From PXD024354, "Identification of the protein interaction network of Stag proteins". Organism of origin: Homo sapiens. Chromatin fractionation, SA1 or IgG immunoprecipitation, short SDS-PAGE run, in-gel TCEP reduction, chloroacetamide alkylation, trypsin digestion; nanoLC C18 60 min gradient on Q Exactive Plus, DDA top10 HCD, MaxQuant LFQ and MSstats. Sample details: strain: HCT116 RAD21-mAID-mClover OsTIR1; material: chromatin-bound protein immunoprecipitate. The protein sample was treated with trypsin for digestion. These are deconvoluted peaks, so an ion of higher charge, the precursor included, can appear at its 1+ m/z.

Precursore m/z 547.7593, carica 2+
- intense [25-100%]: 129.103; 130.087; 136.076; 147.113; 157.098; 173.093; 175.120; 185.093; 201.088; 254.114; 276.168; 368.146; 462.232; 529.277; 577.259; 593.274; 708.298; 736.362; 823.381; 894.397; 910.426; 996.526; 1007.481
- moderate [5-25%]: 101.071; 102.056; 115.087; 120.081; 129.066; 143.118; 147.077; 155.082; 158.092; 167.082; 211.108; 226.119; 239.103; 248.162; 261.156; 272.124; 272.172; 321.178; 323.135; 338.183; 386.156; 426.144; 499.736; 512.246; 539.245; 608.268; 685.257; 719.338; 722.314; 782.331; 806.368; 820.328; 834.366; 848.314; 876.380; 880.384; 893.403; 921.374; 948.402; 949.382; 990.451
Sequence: SPSSPELNNK with a sodium ion in place of a proton (+21.982 Da); the site is not settled
Confidence in the match: probable
Close rivals: none
Organism: Homo sapiens
Matched peaks: y1-18 at 129.10 | y1-17 at 130.09 | y1 at 147.11 | a2 at 157.10 | b2-18 at 167.08 | b2 at 185.09 | b3-18 at 254.11 | y2 at 261.16 | b3 at 272.12 | precursor-17^2 at 539.25 | y6-17 at 719.34 | y6 at 736.36 | y7-17 at 806.37 | b8 at 834.37 | y8-17 at 893.40 | y8 at 910.43 | b9 at 948.40 | y9-17 at 990.45 | y9 at 1007.48